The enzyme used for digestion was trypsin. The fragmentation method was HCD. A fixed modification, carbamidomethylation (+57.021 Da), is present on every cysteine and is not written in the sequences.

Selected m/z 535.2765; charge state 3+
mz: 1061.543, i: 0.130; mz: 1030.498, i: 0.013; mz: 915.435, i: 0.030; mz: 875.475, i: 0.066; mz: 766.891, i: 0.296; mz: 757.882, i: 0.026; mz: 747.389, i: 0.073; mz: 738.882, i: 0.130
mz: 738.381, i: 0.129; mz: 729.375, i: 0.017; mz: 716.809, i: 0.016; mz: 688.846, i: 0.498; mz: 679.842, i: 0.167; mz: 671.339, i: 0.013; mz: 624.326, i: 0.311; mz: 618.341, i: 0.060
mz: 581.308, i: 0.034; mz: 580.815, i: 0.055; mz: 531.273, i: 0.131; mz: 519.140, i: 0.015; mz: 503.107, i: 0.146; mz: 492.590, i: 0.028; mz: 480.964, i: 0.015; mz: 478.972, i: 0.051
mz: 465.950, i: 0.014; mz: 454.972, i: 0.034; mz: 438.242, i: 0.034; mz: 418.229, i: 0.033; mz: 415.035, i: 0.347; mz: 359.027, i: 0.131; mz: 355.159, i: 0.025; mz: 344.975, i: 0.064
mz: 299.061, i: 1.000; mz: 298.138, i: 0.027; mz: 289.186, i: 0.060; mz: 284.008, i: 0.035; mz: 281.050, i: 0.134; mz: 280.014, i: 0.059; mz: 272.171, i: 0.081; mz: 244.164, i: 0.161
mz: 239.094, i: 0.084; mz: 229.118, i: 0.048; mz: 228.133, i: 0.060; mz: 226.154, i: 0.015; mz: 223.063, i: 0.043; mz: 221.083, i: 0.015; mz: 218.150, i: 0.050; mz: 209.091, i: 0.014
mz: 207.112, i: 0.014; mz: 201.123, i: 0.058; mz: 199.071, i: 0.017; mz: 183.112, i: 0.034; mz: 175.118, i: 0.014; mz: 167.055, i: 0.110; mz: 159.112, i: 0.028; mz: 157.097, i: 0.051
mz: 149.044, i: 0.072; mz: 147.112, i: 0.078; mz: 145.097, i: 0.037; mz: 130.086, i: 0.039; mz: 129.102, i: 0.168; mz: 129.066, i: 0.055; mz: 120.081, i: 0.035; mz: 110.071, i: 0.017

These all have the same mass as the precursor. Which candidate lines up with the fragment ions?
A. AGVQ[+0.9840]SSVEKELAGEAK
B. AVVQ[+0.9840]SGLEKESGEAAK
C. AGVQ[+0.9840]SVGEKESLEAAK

The answer is C. The counts of b and y ions that match are 9 for A, 8 for B and 18 for C.

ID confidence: 99%
Peaks accounted for:
| m/z | ion |
|---|---|
| 147.11 | y1 |
| 218.15 | y2 |
| 289.19 | y3 |
| 145.10 | y3 2+ |
| 418.23 | y4 |
| 618.34 | y6 |
| 747.39 | y7 |
| 875.48 | y8 |
| 438.24 | y8 2+ |
| 1061.54 | y10 |
| 531.27 | y10 2+ |
| 580.82 | y11 2+ |
| 624.33 | y12 2+ |
| 688.85 | y13 2+ |
| 738.38 | y14 2+ |
| 492.59 | y14 3+ |
| 766.89 | y15 2+ |
| 129.07 | b2 |
| 228.13 | b3 |
| 129.10 | y1-H2O |
| 130.09 | y1-NH3 |
| 201.12 | y2-NH3 |
| 729.38 | y7-H2O |
| 679.84 | y13-H2O 2+ |
| 757.88 | y15-H2O 2+ |
| 157.10 | internal GV |
| 229.12 | internal VQ[+0.9840] |
| 738.88 | y14 2+ M+1 |